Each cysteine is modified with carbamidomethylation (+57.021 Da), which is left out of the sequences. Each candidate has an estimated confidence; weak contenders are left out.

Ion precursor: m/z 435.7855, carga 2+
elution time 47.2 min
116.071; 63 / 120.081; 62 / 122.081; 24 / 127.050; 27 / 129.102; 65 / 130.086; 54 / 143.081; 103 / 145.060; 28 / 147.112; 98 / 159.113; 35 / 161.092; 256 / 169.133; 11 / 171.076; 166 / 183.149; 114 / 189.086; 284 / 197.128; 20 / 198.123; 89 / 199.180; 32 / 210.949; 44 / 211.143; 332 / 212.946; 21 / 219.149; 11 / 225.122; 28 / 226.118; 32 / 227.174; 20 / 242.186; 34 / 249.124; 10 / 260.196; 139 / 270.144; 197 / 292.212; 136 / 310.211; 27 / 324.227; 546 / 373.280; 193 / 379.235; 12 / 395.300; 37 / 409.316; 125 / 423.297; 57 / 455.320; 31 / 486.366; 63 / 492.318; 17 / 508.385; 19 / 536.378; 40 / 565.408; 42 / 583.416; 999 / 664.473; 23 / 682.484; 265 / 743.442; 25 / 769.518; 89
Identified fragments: 147.112 y1; 260.196 y2; 373.280 y3; 486.366 y4; 583.416 y5; 292.212 y5^2+; 682.484 y6; 769.518 y7; 189.086 b2; 129.102 y1-18; 130.086 y1-17; 242.186 y2-18; 171.076 b2-18; 270.144 b3-18; 161.092 a2; 169.133 internal VP-28; 183.149 internal PL-28; 197.128 internal VP; 199.180 internal LL-28; 211.143 internal PL; 227.174 internal LL; 310.211 internal VPL; 324.227 internal PLL; 423.297 internal VPLL
Top hit: TSVPLLLK (very strong, 99%)
PTMs: none
Molecular formula: C41H75N9O11
Monoisotopic mass: 869.5586 Da
Matched intensity: 82%
Bonds covered: 7 of 7
Protein match: Alpha-N-acetylgalactosaminide alpha-2,6-sialyltransferase 3 (ST6GALNAC3, Q8NDV1)
Protein positions: 131-138
Order not fixed by the main ion series: none

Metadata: The sample derives from Homo sapiens. The peptide ions were fragmented by HCD.